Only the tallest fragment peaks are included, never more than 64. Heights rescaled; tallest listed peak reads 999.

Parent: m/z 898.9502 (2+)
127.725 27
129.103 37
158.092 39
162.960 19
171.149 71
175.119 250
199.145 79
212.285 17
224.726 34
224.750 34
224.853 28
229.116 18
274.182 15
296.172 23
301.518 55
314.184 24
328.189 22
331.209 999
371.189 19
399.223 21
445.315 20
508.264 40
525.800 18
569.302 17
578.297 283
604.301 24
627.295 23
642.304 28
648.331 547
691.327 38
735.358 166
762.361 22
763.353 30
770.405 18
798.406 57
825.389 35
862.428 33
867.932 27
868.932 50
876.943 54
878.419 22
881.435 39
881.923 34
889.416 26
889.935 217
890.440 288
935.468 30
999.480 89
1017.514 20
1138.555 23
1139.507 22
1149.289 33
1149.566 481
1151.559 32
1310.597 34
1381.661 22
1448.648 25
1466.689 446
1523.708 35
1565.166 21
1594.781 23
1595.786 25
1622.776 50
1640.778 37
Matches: {"VVEAAGDRHVDTTDGVR": 0.99}
Calculated monoisotopic mass: 1795.8813 Da
Mass error: +2.5 ppm
Intensity explained: 84%
Backbone bonds with an ion: 11 of 16
Protein: Mannose-1-phosphate guanyltransferase (OGH68_05600, A0ABY6IHB4)
Location: 505-521
Stretches of unproven order: A5-D7, T12-D14
Peak assignments: 158.092 -> y1-NH3, 171.149 -> a2, 175.119 -> y1, 199.145 -> b2, 229.116 -> int(VE), 314.184 -> y3-NH3, 328.189 -> b3, 331.209 -> y3, 399.223 -> b4, 508.264 -> int(DRHV), 578.297 -> y10(2+), 627.295 -> y11-NH3(2+), 642.304 -> b7, 648.331 -> y6, 691.327 -> y13-NH3(2+), 735.358 -> y14(2+), 762.361 -> b15(2+), 763.353 -> y7, 798.406 -> b8, 862.428 -> y8, 889.935 -> p-H2O(2+), 890.440 -> p-NH3(2+), 935.468 -> b9, 999.480 -> y9, 1017.514 -> b10-NH3, 1138.555 -> y10-NH3, 1149.566 -> b11, 1310.597 -> y12-NH3, 1381.661 -> y13-NH3, 1466.689 -> b14, 1523.708 -> b15, 1594.781 -> a16, 1595.786 -> a16 13C, 1622.776 -> b16

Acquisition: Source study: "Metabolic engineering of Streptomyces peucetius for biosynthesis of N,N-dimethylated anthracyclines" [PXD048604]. Taxon: Streptomyces peucetius subsp. caesius. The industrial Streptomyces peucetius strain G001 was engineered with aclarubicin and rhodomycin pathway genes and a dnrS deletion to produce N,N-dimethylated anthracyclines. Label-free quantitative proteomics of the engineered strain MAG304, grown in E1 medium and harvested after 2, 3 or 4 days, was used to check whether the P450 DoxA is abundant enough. The proteins had been digested by trypsin. Acquisition: HCD on Q Exactive HF.